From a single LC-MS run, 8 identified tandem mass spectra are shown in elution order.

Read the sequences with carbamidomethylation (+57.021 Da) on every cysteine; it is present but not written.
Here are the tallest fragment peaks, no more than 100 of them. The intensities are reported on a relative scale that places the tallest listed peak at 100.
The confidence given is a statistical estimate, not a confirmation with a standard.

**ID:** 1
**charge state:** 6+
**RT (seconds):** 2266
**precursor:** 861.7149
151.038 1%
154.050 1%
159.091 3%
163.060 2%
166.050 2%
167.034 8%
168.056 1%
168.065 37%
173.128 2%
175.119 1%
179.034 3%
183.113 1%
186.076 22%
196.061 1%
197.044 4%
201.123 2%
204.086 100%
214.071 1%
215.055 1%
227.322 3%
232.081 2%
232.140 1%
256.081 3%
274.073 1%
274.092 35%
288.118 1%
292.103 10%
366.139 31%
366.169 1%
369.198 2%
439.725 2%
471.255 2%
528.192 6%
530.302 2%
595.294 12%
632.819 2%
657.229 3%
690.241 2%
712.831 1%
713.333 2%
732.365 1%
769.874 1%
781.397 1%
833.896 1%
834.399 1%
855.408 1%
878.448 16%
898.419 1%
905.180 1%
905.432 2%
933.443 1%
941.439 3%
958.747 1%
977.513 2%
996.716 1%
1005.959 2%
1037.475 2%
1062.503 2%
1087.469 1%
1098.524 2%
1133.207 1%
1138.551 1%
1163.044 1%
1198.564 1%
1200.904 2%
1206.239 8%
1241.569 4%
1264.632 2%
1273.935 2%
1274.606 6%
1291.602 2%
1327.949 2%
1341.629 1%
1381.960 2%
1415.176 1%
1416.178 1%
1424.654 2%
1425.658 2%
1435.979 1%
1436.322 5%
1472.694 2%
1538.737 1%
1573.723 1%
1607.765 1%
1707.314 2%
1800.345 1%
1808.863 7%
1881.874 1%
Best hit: SLGNVNFTVSAEALESQELCGTEVPSVPEHGR carrying about 1752 Da of N-glycan of unsettled composition
Confidence in the match: high, 90%
Runners-up: n/a
Annotation:
175.119,y(1)
232.140,y(2)
369.198,y(3)
595.294,y(5)
781.397,y(7)
878.448,y(8)
439.725,y(8)^2
977.513,y(9)
1264.632,y(12)
632.819,y(12)^2
1424.654,y(13)
712.831,y(13)^2
833.896,y(15)^2
1881.874,y(17)
941.439,y(17)^2
1005.959,y(18)^2
1062.503,y(19)^2
1241.569,y(23)^2
1341.629,y(25)^2
1415.176,y(26)^2
201.123,b(2)
471.255,b(5)
732.365,b(7)
183.113,b(2)-18
173.128,a(2)
168.065,HexNAc-2H2O oxonium
186.076,HexNAc-H2O oxonium
204.086,HexNAc oxonium
274.092,NeuAc-H2O oxonium
292.103,NeuAc oxonium
366.139,HexHexNAc oxonium
528.192,Hex2HexNAc oxonium
657.229,HexHexNAcNeuAc oxonium
1138.551,Y0^3
1206.239,Y1^3
1273.935,Y2^3
1327.949,Y3^3
1381.960,Y4^3
1435.979,Y5^3
1707.314,Y0^2
1808.863,Y1^2
288.118,internal SAE
713.333,y(13)^2 isotope
834.399,y(15)^2 isotope
1425.658,y(13) isotope
1436.322,Y5^3 isotope

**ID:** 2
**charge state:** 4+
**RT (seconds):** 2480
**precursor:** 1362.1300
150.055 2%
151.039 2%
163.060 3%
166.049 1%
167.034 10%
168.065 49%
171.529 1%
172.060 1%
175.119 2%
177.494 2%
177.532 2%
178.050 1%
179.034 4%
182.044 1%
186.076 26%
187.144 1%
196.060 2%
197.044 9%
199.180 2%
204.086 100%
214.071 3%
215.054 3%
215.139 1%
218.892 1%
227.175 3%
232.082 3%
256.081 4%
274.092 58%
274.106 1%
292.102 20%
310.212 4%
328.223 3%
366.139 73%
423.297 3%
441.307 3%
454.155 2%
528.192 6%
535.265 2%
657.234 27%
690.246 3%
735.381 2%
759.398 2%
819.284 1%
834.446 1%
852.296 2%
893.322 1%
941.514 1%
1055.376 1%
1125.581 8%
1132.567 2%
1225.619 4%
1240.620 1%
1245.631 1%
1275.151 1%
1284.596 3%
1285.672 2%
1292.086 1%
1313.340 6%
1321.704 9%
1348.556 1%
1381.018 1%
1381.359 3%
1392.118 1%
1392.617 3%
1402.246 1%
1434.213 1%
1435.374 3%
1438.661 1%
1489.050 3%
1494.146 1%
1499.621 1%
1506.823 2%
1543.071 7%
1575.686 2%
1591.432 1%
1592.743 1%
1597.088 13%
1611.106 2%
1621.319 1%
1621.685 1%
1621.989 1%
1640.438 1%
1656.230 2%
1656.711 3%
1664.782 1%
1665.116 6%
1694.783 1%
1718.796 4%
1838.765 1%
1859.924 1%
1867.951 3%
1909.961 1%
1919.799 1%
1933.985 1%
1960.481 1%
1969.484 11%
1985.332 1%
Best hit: IITILEEEMN(+1710.60)VSVCGLYTYGKPVPGHVTVSICR
Confidence in the match: high, 90%
Runners-up: n/a
Annotation:
175.119,y(1)
535.265,y(4)
735.381,y(6)
834.446,y(7)
1125.581,y(10)
1321.704,y(12)
1506.823,y(14)
1933.985,y(17)
1132.567,y(20)^2
1225.619,y(22)^2
1275.151,y(23)^2
227.175,b(2)
328.223,b(3)
441.307,b(4)
941.514,b(8)
1285.672,b(11)
310.212,b(3)-18
423.297,b(4)-18
199.180,a(2)
168.065,HexNAc-2H2O oxonium
186.076,HexNAc-H2O oxonium
204.086,HexNAc oxonium
274.092,NeuAc-H2O oxonium
292.102,NeuAc oxonium
366.139,HexHexNAc oxonium
528.192,Hex2HexNAc oxonium
657.234,HexHexNAcNeuAc oxonium
1245.631,Y0^3
1313.340,Y1^3
1381.018,Y2^3
1489.050,Y4^3
1543.071,Y5^3
1867.951,Y0^2
1969.484,Y1^2
187.144,internal IT-28
215.139,internal IT
1381.359,Y2^3 isotope

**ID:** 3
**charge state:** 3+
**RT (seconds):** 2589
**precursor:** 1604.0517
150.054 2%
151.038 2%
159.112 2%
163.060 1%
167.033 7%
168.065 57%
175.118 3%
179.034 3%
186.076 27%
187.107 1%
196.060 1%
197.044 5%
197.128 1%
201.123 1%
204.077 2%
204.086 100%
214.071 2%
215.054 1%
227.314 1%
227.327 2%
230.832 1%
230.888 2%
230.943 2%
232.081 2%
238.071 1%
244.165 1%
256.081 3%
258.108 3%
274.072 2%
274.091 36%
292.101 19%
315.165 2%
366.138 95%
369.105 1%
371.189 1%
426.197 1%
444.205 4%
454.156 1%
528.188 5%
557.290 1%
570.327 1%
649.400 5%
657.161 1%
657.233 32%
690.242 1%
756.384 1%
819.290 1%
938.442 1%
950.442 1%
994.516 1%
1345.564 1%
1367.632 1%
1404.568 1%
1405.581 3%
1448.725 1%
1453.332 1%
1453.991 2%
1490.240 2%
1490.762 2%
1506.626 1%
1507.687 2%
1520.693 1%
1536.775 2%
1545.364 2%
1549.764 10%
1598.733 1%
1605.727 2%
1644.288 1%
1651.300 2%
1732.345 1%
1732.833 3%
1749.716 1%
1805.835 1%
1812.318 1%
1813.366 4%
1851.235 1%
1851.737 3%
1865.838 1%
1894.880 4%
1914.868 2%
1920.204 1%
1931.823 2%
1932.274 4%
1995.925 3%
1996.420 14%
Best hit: SVQEIQATFFYFTPN(+1913.68)KTEDTIFLR with an M+1 precursor
Confidence in the match: high, 90%
Runners-up: n/a
Annotation:
175.118,y(1)
649.400,y(5)
994.516,y(8)
187.107,b(2)
315.165,b(3)
444.205,b(4)
557.290,b(5)
756.384,b(7)
426.197,b(4)-18
159.112,a(2)
168.065,HexNAc-2H2O oxonium
186.076,HexNAc-H2O oxonium
204.086,HexNAc oxonium
274.091,NeuAc-H2O oxonium
292.101,NeuAc oxonium
366.138,HexHexNAc oxonium
528.188,Hex2HexNAc oxonium
657.233,HexHexNAcNeuAc oxonium
1549.764,Y1^2
1651.300,Y2^2
1732.345,Y3^2
1813.366,Y4^2
258.108,internal QE
371.189,internal QEI
1732.833,Y3^2 isotope

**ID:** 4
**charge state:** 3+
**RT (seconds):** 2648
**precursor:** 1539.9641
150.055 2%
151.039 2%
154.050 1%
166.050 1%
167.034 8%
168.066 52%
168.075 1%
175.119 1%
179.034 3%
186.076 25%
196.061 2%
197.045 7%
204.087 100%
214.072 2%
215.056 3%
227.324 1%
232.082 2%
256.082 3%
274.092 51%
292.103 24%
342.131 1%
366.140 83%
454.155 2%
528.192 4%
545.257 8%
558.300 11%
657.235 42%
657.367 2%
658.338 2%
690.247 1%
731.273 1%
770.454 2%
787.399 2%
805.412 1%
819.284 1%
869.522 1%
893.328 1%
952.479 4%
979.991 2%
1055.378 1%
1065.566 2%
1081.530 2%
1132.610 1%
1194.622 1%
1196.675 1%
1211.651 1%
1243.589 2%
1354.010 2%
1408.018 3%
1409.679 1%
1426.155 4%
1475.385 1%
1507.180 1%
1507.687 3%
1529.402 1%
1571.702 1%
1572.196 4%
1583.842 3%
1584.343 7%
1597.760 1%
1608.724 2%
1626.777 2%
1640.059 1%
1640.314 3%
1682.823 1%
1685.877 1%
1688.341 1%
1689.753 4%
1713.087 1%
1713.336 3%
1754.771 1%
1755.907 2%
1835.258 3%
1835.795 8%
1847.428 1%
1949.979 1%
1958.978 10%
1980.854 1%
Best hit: YLGN(+2861.00)ATAIFFLPDEGK with an M+1 precursor
Confidence in the match: high, 90%
Runners-up: n/a
Annotation:
545.257,y(5)
658.338,y(6)
805.412,y(7)
952.479,y(8)
1065.566,y(9)
1211.651,b(11)
787.399,b(8)-17
1081.530,b(10)-17
1194.622,b(11)-17
168.066,HexNAc-2H2O oxonium
186.076,HexNAc-H2O oxonium
204.087,HexNAc oxonium
274.092,NeuAc-H2O oxonium
292.103,NeuAc oxonium
366.140,HexHexNAc oxonium
528.192,Hex2HexNAc oxonium
657.235,HexHexNAcNeuAc oxonium
979.991,Y1^2
1243.589,Y4^2
1755.907,Y0
1958.978,Y1
342.131,internal PDE

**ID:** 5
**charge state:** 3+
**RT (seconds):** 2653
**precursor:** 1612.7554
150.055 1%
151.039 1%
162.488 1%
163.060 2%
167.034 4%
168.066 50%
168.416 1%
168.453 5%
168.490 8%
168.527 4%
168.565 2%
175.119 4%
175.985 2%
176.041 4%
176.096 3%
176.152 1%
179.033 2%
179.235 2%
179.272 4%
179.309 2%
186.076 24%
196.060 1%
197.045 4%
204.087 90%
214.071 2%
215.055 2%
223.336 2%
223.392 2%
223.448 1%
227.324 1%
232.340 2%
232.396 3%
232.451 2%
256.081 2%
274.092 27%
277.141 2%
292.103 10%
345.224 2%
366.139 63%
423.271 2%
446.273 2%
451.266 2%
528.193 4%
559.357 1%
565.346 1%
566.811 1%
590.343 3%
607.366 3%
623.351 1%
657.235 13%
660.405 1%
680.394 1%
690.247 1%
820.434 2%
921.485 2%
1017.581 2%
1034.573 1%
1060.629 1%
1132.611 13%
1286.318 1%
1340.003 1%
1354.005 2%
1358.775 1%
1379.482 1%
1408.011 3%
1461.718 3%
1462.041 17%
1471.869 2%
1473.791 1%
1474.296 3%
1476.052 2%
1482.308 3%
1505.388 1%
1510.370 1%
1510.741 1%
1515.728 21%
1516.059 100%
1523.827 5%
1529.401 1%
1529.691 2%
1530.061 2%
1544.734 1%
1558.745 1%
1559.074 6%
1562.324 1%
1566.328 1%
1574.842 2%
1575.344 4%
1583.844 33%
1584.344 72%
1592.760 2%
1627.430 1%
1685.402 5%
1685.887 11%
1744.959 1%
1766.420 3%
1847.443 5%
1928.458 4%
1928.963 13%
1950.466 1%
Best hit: LSLHRPALEDLLLGSEAN(+1872.65)LTCTLTGLR
Confidence in the match: high, 90%
Runners-up: n/a
Annotation:
175.119,y(1)
345.224,y(3)
446.273,y(4)
559.357,y(5)
660.405,y(6)
820.434,y(7)
921.485,y(8)
1034.573,y(9)
451.266,b(4)
607.366,b(5)
1017.581,b(9)
1132.611,b(10)
566.811,b(10)^2
623.351,b(11)^2
1358.775,b(12)
1471.869,b(13)
1744.959,b(16)
590.343,b(5)-17
423.271,a(4)
168.066,HexNAc-2H2O oxonium
186.076,HexNAc-H2O oxonium
204.087,HexNAc oxonium
274.092,NeuAc-H2O oxonium
292.103,NeuAc oxonium
366.139,HexHexNAc oxonium
528.193,Hex2HexNAc oxonium
657.235,HexHexNAcNeuAc oxonium
1482.308,Y0^2
1583.844,Y1^2
1766.420,Y3^2
1847.443,Y4^2
1928.458,Y5^2
1584.344,Y1^2 isotope
1928.963,Y5^2 isotope

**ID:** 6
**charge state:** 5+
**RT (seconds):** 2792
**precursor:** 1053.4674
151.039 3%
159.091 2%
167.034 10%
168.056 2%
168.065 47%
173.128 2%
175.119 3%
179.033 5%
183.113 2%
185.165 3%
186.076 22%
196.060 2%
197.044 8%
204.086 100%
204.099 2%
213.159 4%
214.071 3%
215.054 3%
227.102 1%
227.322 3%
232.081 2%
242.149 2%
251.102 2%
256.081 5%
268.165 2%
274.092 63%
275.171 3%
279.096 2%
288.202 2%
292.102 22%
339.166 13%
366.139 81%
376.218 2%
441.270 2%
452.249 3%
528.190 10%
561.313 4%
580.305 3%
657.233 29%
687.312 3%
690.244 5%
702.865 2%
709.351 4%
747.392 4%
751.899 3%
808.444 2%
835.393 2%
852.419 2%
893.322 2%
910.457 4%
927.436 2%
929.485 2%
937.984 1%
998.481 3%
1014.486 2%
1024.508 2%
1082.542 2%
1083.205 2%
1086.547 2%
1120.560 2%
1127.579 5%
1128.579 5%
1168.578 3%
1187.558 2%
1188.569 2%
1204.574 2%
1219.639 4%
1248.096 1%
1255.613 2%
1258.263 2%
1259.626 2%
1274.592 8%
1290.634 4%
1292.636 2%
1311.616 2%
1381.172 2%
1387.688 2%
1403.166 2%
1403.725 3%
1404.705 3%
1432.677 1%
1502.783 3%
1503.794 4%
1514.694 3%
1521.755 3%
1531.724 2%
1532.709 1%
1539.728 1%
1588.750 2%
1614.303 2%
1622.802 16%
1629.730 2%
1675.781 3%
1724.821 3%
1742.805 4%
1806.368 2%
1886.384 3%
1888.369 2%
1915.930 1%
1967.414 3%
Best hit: IVLDPSGSMNIYLVLDGSDSIGASNFTGAK carrying about 2222 Da of N-glycan of unsettled composition
Confidence in the match: high, 90%
Runners-up: n/a
Annotation:
275.171,y(3)
376.218,y(4)
852.419,y(9)
1311.616,y(14)
1539.728,y(16)
213.159,b(2)
441.270,b(4)
1014.486,b(10)
1127.579,b(11)
1290.634,b(12)
1403.725,b(13)
1502.783,b(14)
835.393,y(9)-17
185.165,a(2)
168.065,HexNAc-2H2O oxonium
186.076,HexNAc-H2O oxonium
204.086,HexNAc oxonium
274.092,NeuAc-H2O oxonium
292.102,NeuAc oxonium
366.139,HexHexNAc oxonium
528.190,Hex2HexNAc oxonium
657.233,HexHexNAcNeuAc oxonium
1622.802,Y1^2
1886.384,Y4^2
1967.414,Y5^2
242.149,internal IGA
1128.579,b(11) isotope
1503.794,b(14) isotope

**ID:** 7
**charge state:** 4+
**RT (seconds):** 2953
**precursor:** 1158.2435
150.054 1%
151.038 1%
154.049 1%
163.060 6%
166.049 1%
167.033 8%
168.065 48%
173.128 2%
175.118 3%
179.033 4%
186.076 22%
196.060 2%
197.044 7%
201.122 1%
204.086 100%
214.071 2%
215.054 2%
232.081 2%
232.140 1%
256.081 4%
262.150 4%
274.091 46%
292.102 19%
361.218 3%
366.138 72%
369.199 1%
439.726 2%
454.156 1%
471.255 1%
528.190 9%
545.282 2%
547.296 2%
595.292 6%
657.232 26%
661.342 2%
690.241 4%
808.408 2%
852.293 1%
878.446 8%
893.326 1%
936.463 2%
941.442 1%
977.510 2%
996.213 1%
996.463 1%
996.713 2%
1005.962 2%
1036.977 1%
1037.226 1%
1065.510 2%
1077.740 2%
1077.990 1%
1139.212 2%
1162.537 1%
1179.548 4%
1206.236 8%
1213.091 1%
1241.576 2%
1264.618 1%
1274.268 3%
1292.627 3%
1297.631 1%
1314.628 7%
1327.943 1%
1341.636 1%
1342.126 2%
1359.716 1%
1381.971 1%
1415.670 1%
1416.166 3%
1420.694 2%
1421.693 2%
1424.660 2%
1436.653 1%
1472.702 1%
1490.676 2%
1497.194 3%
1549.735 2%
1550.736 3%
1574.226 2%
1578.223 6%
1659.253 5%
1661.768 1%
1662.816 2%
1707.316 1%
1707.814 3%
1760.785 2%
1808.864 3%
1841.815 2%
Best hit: M(+15.99)LN(+2204.77)TSSLLEQLNEQFNWVSR
Confidence in the match: high, 90%
Runners-up: n/a
Annotation:
175.118,y(1)
262.150,y(2)
361.218,y(3)
547.296,y(4)
661.342,y(5)
808.408,y(6)
936.463,y(7)
1065.510,y(8)
1179.548,y(9)
1292.627,y(10)
1420.694,y(11)
1549.735,y(12)
1662.816,y(13)
168.065,HexNAc-2H2O oxonium
186.076,HexNAc-H2O oxonium
204.086,HexNAc oxonium
274.091,NeuAc-H2O oxonium
292.102,NeuAc oxonium
366.138,HexHexNAc oxonium
528.190,Hex2HexNAc oxonium
657.232,HexHexNAcNeuAc oxonium
1213.091,Y0^2
1314.628,Y1^2
1416.166,Y2^2
1497.194,Y3^2
1578.223,Y4^2
1659.253,Y5^2
173.128,internal SL-28
201.122,internal SL
1421.693,y(11) isotope
1550.736,y(12) isotope

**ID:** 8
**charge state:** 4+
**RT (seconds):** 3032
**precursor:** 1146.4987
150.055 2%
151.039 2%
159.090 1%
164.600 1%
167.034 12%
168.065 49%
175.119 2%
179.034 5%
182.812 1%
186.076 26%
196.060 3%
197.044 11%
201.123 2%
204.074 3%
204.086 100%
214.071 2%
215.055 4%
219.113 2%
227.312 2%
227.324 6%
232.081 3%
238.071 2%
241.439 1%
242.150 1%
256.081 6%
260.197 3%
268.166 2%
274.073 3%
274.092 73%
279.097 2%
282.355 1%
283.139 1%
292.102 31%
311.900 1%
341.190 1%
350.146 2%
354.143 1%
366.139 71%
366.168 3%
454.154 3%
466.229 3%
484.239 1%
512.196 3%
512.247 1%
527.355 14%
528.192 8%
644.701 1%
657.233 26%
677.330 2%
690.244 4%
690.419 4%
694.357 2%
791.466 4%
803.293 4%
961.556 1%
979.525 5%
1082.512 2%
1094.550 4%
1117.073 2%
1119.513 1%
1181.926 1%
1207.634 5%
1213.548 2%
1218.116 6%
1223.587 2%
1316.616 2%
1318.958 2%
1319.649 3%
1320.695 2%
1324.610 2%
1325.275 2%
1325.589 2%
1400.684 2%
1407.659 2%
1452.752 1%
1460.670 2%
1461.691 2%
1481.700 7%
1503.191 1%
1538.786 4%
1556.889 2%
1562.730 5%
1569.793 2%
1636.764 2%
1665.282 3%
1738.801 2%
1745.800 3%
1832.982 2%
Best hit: AFITN(+2350.83)FSMIIDGMTYPGIIK
Confidence in the match: high, 90%
Runners-up: n/a
Annotation:
260.197,y(2)
527.355,y(5)
690.419,y(6)
791.466,y(7)
979.525,y(9)
1094.550,y(10)
1207.634,y(11)
1538.786,y(14)
219.113,b(2)
694.357,b(6)
677.330,b(6)-17
168.065,HexNAc-2H2O oxonium
186.076,HexNAc-H2O oxonium
204.086,HexNAc oxonium
274.092,NeuAc-H2O oxonium
292.102,NeuAc oxonium
366.139,HexHexNAc oxonium
512.196,HexHexNAcFuc oxonium
528.192,Hex2HexNAc oxonium
657.233,HexHexNAcNeuAc oxonium
1218.116,Y1^2
1319.649,Y2^2
1400.684,Y3^2
1481.700,Y4^2
1562.730,Y5^2
268.166,internal PGI

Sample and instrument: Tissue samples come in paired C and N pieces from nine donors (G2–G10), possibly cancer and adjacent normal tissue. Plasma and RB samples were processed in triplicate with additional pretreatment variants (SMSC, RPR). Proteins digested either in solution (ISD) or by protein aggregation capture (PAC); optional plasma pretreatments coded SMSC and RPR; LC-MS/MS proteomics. Recorded for this sample: material: plasma. The digest was prepared with trypsin. Tandem mass spectra were obtained by HCD.